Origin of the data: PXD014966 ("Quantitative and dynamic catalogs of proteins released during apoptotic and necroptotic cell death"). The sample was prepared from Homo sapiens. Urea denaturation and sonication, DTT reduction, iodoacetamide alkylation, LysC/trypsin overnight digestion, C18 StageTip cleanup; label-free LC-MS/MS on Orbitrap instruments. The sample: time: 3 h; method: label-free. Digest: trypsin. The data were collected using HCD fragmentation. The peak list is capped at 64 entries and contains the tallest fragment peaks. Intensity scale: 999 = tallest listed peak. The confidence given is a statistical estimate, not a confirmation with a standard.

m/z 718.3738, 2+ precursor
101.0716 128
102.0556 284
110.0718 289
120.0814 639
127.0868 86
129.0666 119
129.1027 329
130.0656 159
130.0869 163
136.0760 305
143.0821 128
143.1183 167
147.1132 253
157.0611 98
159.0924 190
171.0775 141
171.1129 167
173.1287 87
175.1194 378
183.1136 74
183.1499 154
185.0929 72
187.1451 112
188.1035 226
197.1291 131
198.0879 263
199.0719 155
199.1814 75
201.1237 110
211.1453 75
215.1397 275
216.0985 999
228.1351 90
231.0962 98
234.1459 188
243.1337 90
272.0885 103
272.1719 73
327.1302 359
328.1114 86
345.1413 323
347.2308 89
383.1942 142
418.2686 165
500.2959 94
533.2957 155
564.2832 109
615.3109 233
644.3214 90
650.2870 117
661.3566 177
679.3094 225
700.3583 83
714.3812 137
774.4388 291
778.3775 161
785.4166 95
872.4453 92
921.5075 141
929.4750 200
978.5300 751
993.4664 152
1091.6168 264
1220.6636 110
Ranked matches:
1) NTEIGFLQDALSK [0.99]
Formula: C63H102N16O22 | Theoretical neutral mass: 1434.7355 Da | Mass error: -1.7 ppm | Bonds covered: 11 of 12 | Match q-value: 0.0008 | Protein match: Aspartate--tRNA ligase, mitochondrial (DARS2, Q6PI48) | Position in protein: 350-362 | Protein's organism: Homo sapiens | Observed mass: 1434.733 Da | Stretches of unproven order: N1-T2
Matched peaks:
101.0716 → Imm-Q
102.0556 → Imm-E
120.0814 → Imm-F
129.1027 → y1-H2O
130.0869 → y1-NH3
143.1183 → int. IG-CO
147.1132 → y1
171.1129 → int. IG
173.1287 → int. LS-CO
183.1136 → int. LS-H2O
188.1035 → a2
198.0879 → b2-H2O
199.0719 → b2-NH3
201.1237 → int. LS
215.1397 → int. EI-CO
216.0985 → b2
234.1459 → y2
243.1337 → int. EI
327.1302 → b3-H2O
328.1114 → b3-NH3
345.1413 → b3
347.2308 → y3
418.2686 → y4
533.2957 → y5
644.3214 → y6-NH3
661.3566 → y6
774.4388 → y7
921.5075 → y8
978.5300 → y9
1091.6168 → y10
1220.6636 → y11